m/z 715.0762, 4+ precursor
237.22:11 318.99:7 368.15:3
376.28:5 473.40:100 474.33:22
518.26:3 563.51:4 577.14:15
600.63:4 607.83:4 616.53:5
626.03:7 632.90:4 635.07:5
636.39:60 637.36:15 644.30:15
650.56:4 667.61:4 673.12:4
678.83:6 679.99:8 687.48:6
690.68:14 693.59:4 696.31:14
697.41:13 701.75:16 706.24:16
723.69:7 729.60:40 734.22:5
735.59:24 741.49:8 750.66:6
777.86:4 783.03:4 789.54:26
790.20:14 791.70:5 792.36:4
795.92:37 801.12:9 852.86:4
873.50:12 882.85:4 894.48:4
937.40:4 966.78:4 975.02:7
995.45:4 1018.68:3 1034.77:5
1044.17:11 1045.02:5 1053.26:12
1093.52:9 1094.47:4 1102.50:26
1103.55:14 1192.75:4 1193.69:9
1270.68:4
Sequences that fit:
#1 [+229.1629]-ESC[+57.0215]QC[+57.0215]TGTDC[+57.0215]ATYQGSSVYPK[+229.1629] (secure)
Mods: a TMT 6/10/11-plex tag on the N-terminus, carbamidomethylation on C3, carbamidomethylation on C5, carbamidomethylation on C10 and a TMT 6/10/11-plex tag on K21
Explained intensity: 43%
Backbone bonds with an ion: 11 of 20
Observed mass: 2856.276 Da
Order not shown by the fragments: E1-Q4, G7-A11, Y13-G15
Ion assignments:
| m/z | ion |
|---|---|
| 376.28 | y1 |
| 473.40 | y2 |
| 237.22 | y2 2+ |
| 636.39 | y3 |
| 318.99 | y3 2+ |
| 735.59 | y4 |
| 679.99 | y10 2+ |
| 734.22 | b4 |
| 894.48 | b5 |
| 995.45 | b6 |
| 801.12 | b12 2+ |
| 975.02 | b15 2+ |
| 1018.68 | b16 2+ |
| 873.50 | b13-H2O 2+ |
| 1102.50 | b18-H2O 2+ |
| 474.33 | y2 isotope |
| 637.36 | y3 isotope |

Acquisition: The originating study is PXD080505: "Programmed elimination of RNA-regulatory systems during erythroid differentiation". The study's record names Homo sapiens and Mus musculus. Conditions of this sample: material: sorted blood reticulocytes; method: TMT multiplexed, SPS-MS3 with FAIMS; fraction: BPRP fraction 10. The protease here was trypsin. Peptides were fragmented with CID. Expect fragment mass errors of up to 0.5 m/z.